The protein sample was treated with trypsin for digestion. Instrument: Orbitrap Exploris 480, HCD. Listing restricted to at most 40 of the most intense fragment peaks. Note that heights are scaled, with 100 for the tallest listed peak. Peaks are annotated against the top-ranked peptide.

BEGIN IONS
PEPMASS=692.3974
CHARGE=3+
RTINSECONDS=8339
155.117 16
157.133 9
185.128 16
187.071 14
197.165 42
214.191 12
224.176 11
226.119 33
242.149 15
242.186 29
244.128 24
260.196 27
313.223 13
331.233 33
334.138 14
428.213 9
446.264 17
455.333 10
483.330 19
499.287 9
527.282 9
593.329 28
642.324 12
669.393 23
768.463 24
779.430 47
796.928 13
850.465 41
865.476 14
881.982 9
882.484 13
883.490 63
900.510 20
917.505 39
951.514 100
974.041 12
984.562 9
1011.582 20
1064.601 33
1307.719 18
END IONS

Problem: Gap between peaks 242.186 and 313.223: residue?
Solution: The observed gap, 71.037, agrees with the residue mass of alanine (A), 71.037.

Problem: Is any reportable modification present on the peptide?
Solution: No, there is none to report.

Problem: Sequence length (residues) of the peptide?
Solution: 20 residues in total.

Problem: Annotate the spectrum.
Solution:
m/z 260.196: y_2 +LK
m/z 331.233: y_3 +A
m/z 446.264: y_4 +D
m/z 593.329: y_5 +F
m/z 779.430: y_7 +SV
m/z 850.465: y_8 +A
m/z 951.514: y_9 +T
m/z 1064.601: y_10 +I
m/z 1307.719: y_12 +DK
m/z 796.928: y_15^2 +GEV
m/z 881.982: y_17^2 +GL
m/z 917.505: y_18^2 +A
m/z 974.041: y_19^2 +I
m/z 242.186: b_2 +KI
m/z 313.223: b_3 +A
m/z 483.330: b_5 +GL
m/z 669.393: b_7 +GE
m/z 768.463: b_8 +V
m/z 883.490: b_9 +D
m/z 1011.582: b_10 +K
m/z 224.176: b_2-H2O
m/z 865.476: b_9-H2O
m/z 214.191: a_2
m/z 455.333: a_5
m/z 157.133: IA-CO internal
m/z 185.128: IA internal
m/z 187.071: GE internal
m/z 242.149: IAG internal
m/z 244.128: DK internal
m/z 334.138: FDA internal
m/z 882.484: y_17^2 M+1

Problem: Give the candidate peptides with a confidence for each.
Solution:
* KIAGLGEVDKITASVFDALK (99%)

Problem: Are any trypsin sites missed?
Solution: 2, C-terminal to K1 and K10.

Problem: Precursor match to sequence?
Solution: The deviation from the calculated m/z of 692.3964 is +1.4 ppm.